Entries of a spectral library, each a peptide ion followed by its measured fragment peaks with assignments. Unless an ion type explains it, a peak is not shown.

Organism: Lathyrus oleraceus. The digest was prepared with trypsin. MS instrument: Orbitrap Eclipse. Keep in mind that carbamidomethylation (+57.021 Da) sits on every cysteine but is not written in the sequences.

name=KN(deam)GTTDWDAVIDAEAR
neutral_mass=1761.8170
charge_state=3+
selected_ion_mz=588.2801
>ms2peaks
159.0767[3.0] int. GT;
159.0914[29.3] imm(W);
175.1189[13.9] y1;
187.0712[2.3] int. DA;
201.1232[2.7] int. ID-CO;
229.1198[4.3] int. ID;
244.1293[2.5] b2;
246.1561[24.1] y2;
302.1138[6.0] int. DW;
316.1143[2.2] int. DAE;
337.6778[3.4] y6²⁺;
375.1989[6.3] y3;
402.1974[2.7] b4;
417.1411[2.9] int. DWD;
446.2363[46.6] y4;
460.1937[7.9] b8²⁺;
486.7057[2.7] b9-H2O²⁺;
487.2100[3.1] b9-H2O²⁺ iso1;
495.7131[4.7] b9²⁺;
503.2473[3.4] b5;
544.2393[3.8] y5-NH3;
561.2631[93.9] y5;
600.2623[4.0] b6-H2O;
618.2731[23.8] b6;
656.3406[2.6] y6-H2O;
672.3136[2.4] y12-H2O²⁺;
674.3469[100.0] y6;
773.4160[27.0] y7;
804.3495[9.4] b7;
844.4528[14.1] y8;
901.3688[4.4] b8-H2O;
919.3787[27.1] b8;
959.4759[6.0] y9;
962.4168[3.3] a9;
972.4022[5.1] b9-H2O;
990.4147[51.5] b9;
1061.4897[2.6] a10;
1071.4762[3.9] b10-H2O;
1089.4829[23.2] b10
END
Certainty: high, 99%

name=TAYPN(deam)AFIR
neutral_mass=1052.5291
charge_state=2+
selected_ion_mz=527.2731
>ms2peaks
86.0963[3.8] imm(L/I);
120.0808[6.5] imm(F);
136.0755[90.6] imm(Y);
145.0972[26.4] a2;
173.0922[17.8] b2;
175.1190[7.5] y1;
213.0873[2.1] int. PN(deam);
233.1289[2.7] int. YP-CO;
261.1238[1.8] int. YP;
271.1769[1.4] y2-NH3;
284.1245[1.8] int. PN(deam)A;
288.2031[1.2] y2;
336.1558[3.2] b3;
359.6982[53.5] y6²⁺;
431.1917[1.4] int. PN(deam)AF;
435.2718[3.7] y3;
441.2301[9.7] y7²⁺;
506.3091[37.1] y4;
604.3105[2.6] y5-NH3;
621.3351[43.8] y5;
701.3624[3.3] y6-NH3;
718.3872[100.0] y6;
881.4488[7.2] y7;
952.4813[1.0] y8
END
Certainty: high, 99%

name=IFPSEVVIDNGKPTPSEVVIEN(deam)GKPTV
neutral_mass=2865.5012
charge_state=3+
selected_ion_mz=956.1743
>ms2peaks
120.0807[48.9] imm(F);
157.0969[13.9] int. PS-CO;
185.0918[20.4] int. PS;
186.1238[12.2] int. GK;
199.1073[12.1] int. PT;
233.1649[100.0] a2;
261.1597[27.6] b2;
296.1245[28.9] int. PSE-H2O;
301.1518[7.3] int. N(deam)GK;
314.1354[57.8] int. PSE;
316.1505[11.7] int. SEV;
316.1877[54.3] y3;
413.2040[95.3] int. PSEV;
444.2845[7.3] y4;
484.2745[12.8] y5-NH3;
501.3056[28.7] y5;
512.2726[62.2] int. PSEVV;
616.3322[37.7] y6;
625.3541[29.5] int. PSEVVI;
673.3557[9.2] b6;
685.3651[12.3] y13²⁺;
727.3624[19.6] y7-H2O;
745.3766[34.6] y7;
858.4600[39.5] y8;
869.4540[30.0] y25³⁺;
933.9896[13.8] y18²⁺;
991.5156[28.7] y19²⁺;
1039.5374[26.3] y20-NH3²⁺;
1048.0515[57.0] y20²⁺;
1056.5945[11.2] y10;
1097.5881[47.1] y21²⁺;
1147.1211[13.0] y22²⁺;
1147.6222[20.9] y22²⁺ iso1;
1212.1357[12.3] b23²⁺;
1255.1571[9.6] y24²⁺;
1255.6556[23.1] y12-NH3;
1295.1805[20.6] y25-NH3²⁺;
1303.6788[63.0] y25²⁺;
1369.7399[19.1] y13;
1567.8251[47.9] y15;
1752.9227[9.4] y17
END
Certainty: high, 99%